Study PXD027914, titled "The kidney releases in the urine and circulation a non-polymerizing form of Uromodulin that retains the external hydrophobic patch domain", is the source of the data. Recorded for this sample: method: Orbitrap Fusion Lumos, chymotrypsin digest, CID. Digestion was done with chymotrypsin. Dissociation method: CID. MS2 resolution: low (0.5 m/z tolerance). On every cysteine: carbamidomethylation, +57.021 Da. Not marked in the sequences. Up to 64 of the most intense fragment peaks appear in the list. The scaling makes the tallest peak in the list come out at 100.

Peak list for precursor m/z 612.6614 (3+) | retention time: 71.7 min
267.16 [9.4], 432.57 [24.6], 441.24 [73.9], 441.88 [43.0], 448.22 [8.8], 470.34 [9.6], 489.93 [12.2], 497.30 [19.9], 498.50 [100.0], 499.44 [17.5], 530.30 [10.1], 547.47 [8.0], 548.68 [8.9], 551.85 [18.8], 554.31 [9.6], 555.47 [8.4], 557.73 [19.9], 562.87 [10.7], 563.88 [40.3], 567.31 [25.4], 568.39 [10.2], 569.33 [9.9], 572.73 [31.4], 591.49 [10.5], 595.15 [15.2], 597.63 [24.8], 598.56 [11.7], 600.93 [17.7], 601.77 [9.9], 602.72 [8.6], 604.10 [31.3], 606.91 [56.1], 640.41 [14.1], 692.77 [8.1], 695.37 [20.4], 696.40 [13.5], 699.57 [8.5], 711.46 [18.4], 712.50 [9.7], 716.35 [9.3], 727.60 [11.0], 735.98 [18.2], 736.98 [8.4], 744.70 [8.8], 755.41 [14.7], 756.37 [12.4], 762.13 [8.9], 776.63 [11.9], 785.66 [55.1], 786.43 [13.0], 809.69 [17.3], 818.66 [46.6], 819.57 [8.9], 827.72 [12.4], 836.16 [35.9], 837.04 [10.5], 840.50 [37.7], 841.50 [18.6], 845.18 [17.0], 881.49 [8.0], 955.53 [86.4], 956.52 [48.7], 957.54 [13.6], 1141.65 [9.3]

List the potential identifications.
SILRVAAEDWKKGDTF [near certain]

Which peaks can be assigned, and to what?
y_8++ (498.50), b_9 (955.53), y_7++ (441.24), p-H2O+++ (606.91), b_14++ (785.66), b_9 13C (956.52), y_14++ (818.66), b_8 (840.50), b_15++ (836.16), y_5 (567.31), y_6 (695.37), b_8 13C (841.50), b_7 (711.46), b_6 (640.41), y_5 13C (568.39), b_7 13C (712.50), b_4 (470.34), y_2 (267.16), b_10 (1141.65), y_13++ (762.13), b_12++ (699.57), y_7 (881.49)

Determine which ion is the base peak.
It is y_8++ at m/z 498.50: the last 8 residues (DWKKGDTF), charge 2+.

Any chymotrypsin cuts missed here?
n = 2; after L3 and W10.

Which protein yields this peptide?
Immunoglobulin heavy constant alpha 1 (IGHA1, P01876), residues 296 to 311.

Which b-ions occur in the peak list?
b4, b6, b7, b8, b9, b10, b12, b14 and b15.